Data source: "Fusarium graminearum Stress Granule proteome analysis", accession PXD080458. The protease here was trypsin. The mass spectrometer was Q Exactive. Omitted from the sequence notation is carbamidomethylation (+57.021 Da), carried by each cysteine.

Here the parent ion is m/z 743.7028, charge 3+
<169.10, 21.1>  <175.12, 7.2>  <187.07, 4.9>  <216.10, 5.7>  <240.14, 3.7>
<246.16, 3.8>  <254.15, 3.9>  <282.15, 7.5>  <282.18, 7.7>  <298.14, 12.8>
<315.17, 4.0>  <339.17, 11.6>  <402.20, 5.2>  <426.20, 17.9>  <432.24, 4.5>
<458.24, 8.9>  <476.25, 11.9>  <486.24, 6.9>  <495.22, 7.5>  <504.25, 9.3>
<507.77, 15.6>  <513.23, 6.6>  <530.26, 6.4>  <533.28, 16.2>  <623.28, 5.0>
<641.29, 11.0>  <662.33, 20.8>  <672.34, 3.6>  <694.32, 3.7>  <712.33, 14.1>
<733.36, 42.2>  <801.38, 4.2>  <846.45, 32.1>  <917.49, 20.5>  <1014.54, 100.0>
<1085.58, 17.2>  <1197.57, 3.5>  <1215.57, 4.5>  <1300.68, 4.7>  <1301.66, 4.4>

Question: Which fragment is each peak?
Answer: 175.12 [y1 +R], 246.16 [y2 +A], 432.24 [y3 +W], 533.28 [y4 +T], 662.33 [y5 +E], 733.36 [y6 +A], 846.45 [y7 +L], 917.49 [y8 +A], 1014.54 [y9 +P], 507.77 [y9^2], 1085.58 [y10 +A], 1300.68 [y12 +SQ], 187.07 [b2 +EG], 504.25 [b5 +LGF], 672.34 [b7 +PA], 801.38 [b8 +E], 1215.57 [b12], 282.15 [b3-H2O], 339.17 [b4-H2O], 486.24 [b5-H2O], 1197.57 [b12-H2O], 476.25 [a5], 169.10 [internal PA], 216.10 [internal QS], 240.14 [internal APA], 282.18 [internal PAL], 298.14 [internal PAE], 426.20 [internal PAEQ], 513.23 [internal PAEQS], 641.29 [internal PAEQSQ]

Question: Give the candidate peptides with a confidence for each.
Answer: {"EGLGFPAEQSQAPALAETWAR": "99%"}

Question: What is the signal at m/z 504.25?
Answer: m/z 504.25 is due to b5, that is, the first 5 residues (EGLGF), charge 1+.

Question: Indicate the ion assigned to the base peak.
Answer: m/z 1014.54, ion y9, the last 9 residues (PALAETWAR), charge 1+.

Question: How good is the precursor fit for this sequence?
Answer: The calculated m/z equals 743.7027; accordingly, the error equals +0.2 ppm.

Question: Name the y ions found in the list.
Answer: y1, y2, y3, y4, y5, y6, y7, y8, y9, y10 and y12.